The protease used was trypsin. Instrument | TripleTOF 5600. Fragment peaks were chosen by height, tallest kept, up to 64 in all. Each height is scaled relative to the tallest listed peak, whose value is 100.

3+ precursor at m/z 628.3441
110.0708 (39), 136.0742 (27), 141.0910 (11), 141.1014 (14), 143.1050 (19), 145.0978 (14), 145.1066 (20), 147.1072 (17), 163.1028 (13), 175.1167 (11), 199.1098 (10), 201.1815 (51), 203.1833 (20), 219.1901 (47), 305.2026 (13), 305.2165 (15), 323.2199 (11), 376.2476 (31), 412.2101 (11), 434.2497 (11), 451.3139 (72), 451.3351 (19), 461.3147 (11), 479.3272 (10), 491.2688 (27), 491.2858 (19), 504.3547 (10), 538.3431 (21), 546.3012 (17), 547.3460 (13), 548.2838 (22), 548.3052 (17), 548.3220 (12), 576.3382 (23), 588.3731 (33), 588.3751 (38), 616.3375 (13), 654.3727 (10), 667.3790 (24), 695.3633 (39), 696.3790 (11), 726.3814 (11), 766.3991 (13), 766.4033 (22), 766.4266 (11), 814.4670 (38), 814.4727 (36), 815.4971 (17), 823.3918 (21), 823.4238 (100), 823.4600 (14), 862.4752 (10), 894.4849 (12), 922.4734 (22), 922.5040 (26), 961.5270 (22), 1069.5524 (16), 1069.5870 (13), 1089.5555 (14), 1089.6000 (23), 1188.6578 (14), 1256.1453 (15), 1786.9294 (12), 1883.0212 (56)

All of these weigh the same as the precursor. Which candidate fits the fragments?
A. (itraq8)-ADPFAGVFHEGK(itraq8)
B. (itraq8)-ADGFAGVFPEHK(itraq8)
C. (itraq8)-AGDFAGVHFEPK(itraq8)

B: (itraq8)-ADGFAGVFPEHK(itraq8). Series b and y, matched ions: 3 for A, 13 for B and 9 for C.

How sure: 99%
Marked peaks: b6 (823.4238), y1 (451.3139), prec (1883.0212), immonium H (110.0708), b4 (695.3633), y2 (588.3751), y4 (814.4727), b1 (376.2476), b2 (491.2688), b7 (922.5040), b5 (766.4033), y5 (961.5270), b3 (548.3052), b8 (1069.5524), y8 (1188.6578)